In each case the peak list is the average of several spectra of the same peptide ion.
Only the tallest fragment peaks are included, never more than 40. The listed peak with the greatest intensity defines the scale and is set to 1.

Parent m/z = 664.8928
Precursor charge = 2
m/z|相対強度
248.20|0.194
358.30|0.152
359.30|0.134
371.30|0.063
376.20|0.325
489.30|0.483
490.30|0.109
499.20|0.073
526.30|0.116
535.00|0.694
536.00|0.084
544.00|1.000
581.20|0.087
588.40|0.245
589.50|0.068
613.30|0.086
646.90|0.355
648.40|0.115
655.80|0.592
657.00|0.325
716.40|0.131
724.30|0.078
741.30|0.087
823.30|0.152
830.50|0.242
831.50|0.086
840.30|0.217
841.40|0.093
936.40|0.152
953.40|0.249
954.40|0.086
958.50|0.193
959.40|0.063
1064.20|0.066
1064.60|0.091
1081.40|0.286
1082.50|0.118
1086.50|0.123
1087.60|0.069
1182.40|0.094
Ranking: {"LKEQIVELQTK": 0.85, "LKEQIEVLQTK": 0.15}
The order of two neighbouring residues is in doubt.
Modifications: none
Calculated mass: 1327.7711 Da
Explained intensity: 64%
Backbone bonds with an ion: 7 of 10
Peak labels (best match):
- y2, 248.20
- y3, 376.20
- y4, 489.30
- y7, 830.50
- y8, 958.50
- y9(2+), 544.00
- b3, 371.30
- b4, 499.20
- b7, 840.30
- b8, 953.40
- b9, 1081.40
- b10, 1182.40
- y3-H2O, 358.30
- b7-NH3, 823.30
- b8-NH3, 936.40
- b9-NH3, 1064.60
- prec-H2O(2+), 655.80
- y4 iso1, 490.30
- y7 iso1, 831.50
- b7 iso1, 841.40
- b8 iso1, 954.40
- y8 iso1, 959.40
- b9 iso1, 1082.50

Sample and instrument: Source species: Rattus norvegicus. Fragmentation was done with CID. Fragment tolerance: 0.5 m/z.